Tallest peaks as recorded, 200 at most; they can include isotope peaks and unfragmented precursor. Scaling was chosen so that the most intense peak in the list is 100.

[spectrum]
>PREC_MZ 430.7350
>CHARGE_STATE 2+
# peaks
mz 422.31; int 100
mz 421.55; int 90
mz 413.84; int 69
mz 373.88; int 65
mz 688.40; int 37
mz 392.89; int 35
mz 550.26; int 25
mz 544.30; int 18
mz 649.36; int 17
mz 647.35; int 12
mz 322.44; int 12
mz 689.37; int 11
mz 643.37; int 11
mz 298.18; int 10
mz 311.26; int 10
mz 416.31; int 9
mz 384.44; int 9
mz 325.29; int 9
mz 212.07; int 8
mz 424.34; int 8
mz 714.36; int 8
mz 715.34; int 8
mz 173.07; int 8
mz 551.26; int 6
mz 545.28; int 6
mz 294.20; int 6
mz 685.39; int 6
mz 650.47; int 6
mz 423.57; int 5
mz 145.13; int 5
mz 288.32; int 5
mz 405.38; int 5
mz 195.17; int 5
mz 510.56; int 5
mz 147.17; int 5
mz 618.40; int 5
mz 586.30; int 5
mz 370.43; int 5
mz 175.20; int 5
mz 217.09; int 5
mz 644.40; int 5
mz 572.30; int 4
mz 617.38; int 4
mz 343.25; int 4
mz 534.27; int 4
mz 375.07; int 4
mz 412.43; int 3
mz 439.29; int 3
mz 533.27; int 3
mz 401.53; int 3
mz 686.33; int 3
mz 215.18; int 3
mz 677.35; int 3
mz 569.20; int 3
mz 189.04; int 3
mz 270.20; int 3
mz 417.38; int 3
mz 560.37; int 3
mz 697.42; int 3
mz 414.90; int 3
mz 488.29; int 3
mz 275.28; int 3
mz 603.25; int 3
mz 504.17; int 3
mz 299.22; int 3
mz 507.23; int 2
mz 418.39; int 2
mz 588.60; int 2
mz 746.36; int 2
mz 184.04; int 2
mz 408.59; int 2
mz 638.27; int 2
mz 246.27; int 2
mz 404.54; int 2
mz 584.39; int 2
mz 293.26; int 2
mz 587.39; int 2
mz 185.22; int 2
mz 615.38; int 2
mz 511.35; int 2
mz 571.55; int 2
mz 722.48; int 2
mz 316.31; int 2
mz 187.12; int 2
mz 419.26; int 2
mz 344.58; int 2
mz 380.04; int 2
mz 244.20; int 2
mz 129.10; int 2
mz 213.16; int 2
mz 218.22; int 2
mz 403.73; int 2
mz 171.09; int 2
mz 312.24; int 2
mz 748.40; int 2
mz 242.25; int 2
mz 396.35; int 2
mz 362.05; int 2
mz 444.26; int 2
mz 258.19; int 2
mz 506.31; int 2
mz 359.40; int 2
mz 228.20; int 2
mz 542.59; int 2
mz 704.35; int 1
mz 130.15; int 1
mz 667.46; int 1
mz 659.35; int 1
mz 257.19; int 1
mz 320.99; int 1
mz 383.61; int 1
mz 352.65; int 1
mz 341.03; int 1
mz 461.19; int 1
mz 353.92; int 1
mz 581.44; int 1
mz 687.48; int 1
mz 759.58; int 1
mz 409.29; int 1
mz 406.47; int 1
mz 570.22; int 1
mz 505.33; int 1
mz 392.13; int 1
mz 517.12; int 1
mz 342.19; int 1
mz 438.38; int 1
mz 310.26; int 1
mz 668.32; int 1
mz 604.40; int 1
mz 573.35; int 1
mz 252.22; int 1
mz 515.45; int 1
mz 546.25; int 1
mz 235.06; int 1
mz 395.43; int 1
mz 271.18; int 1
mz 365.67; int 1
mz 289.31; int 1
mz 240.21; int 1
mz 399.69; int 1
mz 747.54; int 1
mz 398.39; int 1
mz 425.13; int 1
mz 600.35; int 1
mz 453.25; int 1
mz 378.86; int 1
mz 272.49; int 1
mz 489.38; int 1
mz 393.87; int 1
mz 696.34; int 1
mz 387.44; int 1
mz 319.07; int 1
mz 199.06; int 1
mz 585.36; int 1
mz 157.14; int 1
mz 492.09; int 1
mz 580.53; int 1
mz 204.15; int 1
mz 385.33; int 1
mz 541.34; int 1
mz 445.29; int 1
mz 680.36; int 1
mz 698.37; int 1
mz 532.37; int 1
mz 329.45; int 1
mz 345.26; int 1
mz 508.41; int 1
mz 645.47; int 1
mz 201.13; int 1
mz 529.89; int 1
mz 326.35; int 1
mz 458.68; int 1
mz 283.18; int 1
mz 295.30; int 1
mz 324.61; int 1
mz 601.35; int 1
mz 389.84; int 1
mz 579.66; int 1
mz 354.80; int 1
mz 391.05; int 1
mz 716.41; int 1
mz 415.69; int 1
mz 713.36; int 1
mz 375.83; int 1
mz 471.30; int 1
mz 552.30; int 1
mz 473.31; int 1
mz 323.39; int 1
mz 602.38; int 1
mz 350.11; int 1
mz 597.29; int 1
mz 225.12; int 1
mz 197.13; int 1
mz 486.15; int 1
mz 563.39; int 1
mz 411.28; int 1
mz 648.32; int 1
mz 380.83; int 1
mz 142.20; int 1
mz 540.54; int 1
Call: NPVQFQK
How sure: near certain, 99%
Also possible: none found
Mods: none
Elemental formula: C39H61N11O11
Calculated mass: 859.4552 Da
Mass error: +0.3 ppm
Share of listed intensity explained: 30%
Bonds covered: 6 of 6
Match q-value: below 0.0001
Neutral mass: 859.455 Da
Residues the ladder does not order: none
Labelled peaks:
147.17 y1
550.26 y4
649.36 y5
325.29 y5++
746.36 y6
373.88 y6++
212.07 b2
311.26 b3
439.29 b4
586.30 b5
714.36 b6
533.27 y4-NH3
195.17 b2-NH3
294.20 b3-NH3
421.55 p-H2O++
551.26 y4 M+1
587.39 b5 M+1
650.47 y5 M+1
747.54 y6 M+1

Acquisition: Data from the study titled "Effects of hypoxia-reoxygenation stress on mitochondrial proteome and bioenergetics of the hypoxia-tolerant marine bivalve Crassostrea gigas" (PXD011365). The biological source of the sample is Magallana gigas. Experimental condition: material: gill mitochondria; extract: phosphoprotein-enriched mitochondrial proteins. For digestion, trypsin was used. MS2 resolution: low (0.5 m/z tolerance).